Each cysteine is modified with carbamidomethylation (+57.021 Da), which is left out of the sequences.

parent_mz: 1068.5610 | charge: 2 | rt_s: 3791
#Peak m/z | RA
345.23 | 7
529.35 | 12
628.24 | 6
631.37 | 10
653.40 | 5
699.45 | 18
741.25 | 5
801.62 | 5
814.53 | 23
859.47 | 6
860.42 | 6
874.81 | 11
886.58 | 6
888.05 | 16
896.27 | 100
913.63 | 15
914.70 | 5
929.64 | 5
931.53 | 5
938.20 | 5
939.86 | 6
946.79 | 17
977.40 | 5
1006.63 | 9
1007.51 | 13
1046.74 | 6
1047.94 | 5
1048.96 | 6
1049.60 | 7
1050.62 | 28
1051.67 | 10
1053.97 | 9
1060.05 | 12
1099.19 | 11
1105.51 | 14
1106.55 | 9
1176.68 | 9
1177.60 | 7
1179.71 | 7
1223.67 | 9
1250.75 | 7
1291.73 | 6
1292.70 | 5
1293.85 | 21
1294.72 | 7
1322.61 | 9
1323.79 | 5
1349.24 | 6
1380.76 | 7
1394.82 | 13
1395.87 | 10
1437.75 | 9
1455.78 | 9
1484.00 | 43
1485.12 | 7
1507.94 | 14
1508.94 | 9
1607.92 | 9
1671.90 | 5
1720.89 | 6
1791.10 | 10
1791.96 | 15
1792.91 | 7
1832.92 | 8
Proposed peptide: LMTPGELTNEHVDAVIAGLR 0.99
Chemical formula: C92H154N26O30S | Monoisotopic mass: 2135.1045 Da | Error: +1.4 ppm | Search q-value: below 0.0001 | Precursor neutral mass: 2135.107 Da | Residues the ladder does not order: L1-M2, P4-E6, A14-V15, G18-R20
Assigned peaks: y3 345.23, y5 529.35, y7 699.45, y8 814.53, y17++ 896.27, y9 913.63, y9 M+1 914.70, a9 929.64, y18++ 946.79, y10 1050.62, y10 M+1 1051.67, y11 1179.71, b11 1223.67, y12 1293.85, b12 1322.61, b12 M+1 1323.79, y13 1394.82, y13 M+1 1395.87, b13 1437.75, y14 1507.94, y14 M+1 1508.94, b15 1607.92, b16 1720.89, y17 1791.10, b17 1791.96, b17 M+1 1792.91

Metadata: Origin (species): Cutibacterium granulosum DSM 20700. Proteolysis: trypsin. Spectra were recorded on Orbitrap Fusion Lumos using CID fragmentation. Fragments were measured at unit resolution, so match them within 0.5 m/z.